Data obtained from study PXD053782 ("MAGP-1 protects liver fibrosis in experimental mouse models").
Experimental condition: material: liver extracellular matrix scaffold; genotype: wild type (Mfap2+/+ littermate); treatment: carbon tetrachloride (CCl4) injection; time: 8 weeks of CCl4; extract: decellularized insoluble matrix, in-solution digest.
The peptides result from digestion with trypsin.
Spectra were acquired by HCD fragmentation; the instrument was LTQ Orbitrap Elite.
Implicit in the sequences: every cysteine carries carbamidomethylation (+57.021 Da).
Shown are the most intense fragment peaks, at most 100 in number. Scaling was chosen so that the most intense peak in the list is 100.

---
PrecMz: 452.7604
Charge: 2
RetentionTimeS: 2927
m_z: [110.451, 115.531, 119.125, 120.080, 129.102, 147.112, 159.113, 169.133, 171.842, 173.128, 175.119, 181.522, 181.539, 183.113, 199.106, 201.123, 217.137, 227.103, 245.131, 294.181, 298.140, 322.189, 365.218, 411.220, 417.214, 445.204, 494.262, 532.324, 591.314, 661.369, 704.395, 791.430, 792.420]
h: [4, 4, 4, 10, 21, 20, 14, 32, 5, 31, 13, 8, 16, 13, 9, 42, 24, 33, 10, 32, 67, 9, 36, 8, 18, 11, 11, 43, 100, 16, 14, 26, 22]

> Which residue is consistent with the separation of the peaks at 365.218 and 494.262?
A difference of 129.044 is observed; it matches glutamate (E), residue mass 129.043.

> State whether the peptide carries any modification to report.
No.

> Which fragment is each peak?
immonium F 120.080
y(1)-18 129.102
y(1) 147.112
a(2) 173.128
b(2)-18 183.113
int PE-28 199.106
b(2) 201.123
int PE 227.103
y(2) 294.181
int PEA 298.140
y(3) 365.218
int LPEA 411.220
y(4) 494.262
y(5) 591.314
y(6) 704.395
y(7) 791.430

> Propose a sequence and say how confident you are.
{"ISLPEAFK": "near certain, 99%"}